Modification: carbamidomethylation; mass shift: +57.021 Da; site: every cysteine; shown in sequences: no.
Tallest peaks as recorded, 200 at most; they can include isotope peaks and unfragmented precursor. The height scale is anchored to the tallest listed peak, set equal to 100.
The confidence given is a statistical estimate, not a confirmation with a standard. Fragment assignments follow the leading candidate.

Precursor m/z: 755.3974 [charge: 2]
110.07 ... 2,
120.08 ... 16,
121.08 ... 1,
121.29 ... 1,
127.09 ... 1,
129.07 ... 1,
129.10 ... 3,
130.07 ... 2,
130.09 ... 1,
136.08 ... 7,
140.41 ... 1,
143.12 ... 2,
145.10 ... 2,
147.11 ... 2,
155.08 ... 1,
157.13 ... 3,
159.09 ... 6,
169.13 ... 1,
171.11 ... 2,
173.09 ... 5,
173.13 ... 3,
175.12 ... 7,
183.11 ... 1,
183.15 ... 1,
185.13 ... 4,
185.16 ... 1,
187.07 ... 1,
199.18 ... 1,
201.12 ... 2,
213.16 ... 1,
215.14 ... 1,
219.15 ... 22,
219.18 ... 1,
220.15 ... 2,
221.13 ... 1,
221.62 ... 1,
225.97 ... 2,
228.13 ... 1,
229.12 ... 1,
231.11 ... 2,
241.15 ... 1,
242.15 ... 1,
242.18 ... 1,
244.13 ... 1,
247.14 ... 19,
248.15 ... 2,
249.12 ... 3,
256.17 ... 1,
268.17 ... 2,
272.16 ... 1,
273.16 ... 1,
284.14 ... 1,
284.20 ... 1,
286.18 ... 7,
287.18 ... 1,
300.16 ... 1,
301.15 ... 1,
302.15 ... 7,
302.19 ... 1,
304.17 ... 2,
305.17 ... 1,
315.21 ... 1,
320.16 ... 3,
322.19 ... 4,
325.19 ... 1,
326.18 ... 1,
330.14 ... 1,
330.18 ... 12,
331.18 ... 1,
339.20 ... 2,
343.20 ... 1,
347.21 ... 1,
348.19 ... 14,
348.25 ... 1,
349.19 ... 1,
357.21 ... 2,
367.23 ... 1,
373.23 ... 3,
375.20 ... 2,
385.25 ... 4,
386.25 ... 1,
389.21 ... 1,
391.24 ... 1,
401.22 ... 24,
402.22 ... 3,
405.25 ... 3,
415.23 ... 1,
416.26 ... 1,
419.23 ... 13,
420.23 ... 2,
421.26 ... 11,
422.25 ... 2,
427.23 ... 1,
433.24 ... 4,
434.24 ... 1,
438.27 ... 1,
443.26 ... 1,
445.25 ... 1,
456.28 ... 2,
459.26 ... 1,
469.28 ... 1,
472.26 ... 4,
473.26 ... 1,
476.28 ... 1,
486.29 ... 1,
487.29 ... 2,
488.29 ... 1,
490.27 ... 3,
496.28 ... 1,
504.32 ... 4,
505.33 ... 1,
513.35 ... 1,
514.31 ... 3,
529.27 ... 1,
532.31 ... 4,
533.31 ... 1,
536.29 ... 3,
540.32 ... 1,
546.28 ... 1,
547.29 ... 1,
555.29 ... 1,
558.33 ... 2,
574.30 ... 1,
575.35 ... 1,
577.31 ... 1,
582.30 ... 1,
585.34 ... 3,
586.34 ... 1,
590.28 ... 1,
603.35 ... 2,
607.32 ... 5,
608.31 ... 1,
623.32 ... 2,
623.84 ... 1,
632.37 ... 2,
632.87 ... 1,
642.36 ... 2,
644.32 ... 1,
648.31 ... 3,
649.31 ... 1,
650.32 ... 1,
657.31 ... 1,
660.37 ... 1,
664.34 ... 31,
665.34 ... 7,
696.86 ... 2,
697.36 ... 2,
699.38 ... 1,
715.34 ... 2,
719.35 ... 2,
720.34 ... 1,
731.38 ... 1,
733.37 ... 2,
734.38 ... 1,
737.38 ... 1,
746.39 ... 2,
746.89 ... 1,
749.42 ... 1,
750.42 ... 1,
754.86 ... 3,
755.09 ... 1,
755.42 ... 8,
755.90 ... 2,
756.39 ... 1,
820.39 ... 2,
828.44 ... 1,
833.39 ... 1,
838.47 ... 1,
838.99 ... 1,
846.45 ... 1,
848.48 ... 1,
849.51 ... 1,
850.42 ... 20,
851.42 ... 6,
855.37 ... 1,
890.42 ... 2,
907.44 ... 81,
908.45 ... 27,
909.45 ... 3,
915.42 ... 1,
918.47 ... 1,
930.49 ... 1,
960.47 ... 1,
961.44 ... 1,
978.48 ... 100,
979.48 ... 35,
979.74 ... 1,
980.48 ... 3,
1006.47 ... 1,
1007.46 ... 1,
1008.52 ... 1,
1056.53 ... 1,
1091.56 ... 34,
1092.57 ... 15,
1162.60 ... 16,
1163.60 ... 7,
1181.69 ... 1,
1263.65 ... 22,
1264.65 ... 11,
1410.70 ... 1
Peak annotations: y1 +R 175.12 | y2 +F 322.19 | y3 +V 421.26 | y4 +D 536.29 | y5 +A 607.32 | y6 +G 664.34 | y7 +W 850.42 | y8 +G 907.44 | y9 +A 978.48 | y10 +I 1091.56 | y10^2+ 546.28 | y11 +A 1162.60 | y12 +T 1263.65 | b2 +VF 247.14 | b3 +T 348.19 | b4 +A 419.23 | b5 +I 532.31 | b6 +A 603.35 | b7 +G 660.37 | b8 +W 846.45 | y7-NH3 833.39 | y8-NH3 890.42 | y9-H2O 960.47 | y12-H2O^2+ 623.32 | y13-H2O^2+ 696.86 | b3-H2O 330.18 | b4-H2O 401.22 | b6-H2O 585.34 | b7-H2O 642.36 | b8-H2O 828.44 | a2 219.15 | a5 504.32 | parent-H2O^2+ 746.39 | AG internal 129.07 | TA-CO internal 145.10 | TA-H2O internal 155.08 | AI-CO internal 157.13 | TA internal 173.09 | AI internal 185.13 | AD internal 187.07 | FT-CO internal 221.13 | FT-H2O internal 231.11 | FT internal 249.12 | AIA internal 256.17 | TAI-H2O internal 268.17 | TAI internal 286.18 | FTA-H2O internal 302.15 | FTA internal 320.16 | FTAI internal 433.24 | Imm-F 120.08 | Imm-W 159.09 | Imm-F isotope 121.08 | a2 isotope 220.15 | b2 isotope 248.15 | TAI internal isotope 287.18 | b3-H2O isotope 331.18 | b3 isotope 349.19 | b4-H2O isotope 402.22 | b4 isotope 420.23 | b6-H2O isotope 586.34 | y6 isotope 665.34 | y13-H2O^2+ isotope 697.36 | parent-H2O^2+ isotope 746.89 | y7 isotope 851.42 | y8 isotope 908.45 | y8 2nd isotope 909.45 | y9 isotope 979.48 | y9 2nd isotope 980.48 | y10 isotope 1092.57 | y11 isotope 1163.60 | y12 isotope 1264.65
Suggested sequence: VFTAIAGWGADVFR 0.99
Modifications: none | Theoretical neutral mass: 1508.7776 Da | Precursor error: +1.8 ppm | Precursor neutral mass: 1508.780 Da

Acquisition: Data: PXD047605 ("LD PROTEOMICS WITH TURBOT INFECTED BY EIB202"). Source species: Scophthalmus maximus. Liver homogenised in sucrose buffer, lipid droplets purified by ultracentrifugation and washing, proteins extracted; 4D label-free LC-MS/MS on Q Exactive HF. Proteolysis: trypsin. Note that the data were acquired on Q Exactive HF with HCD fragmentation.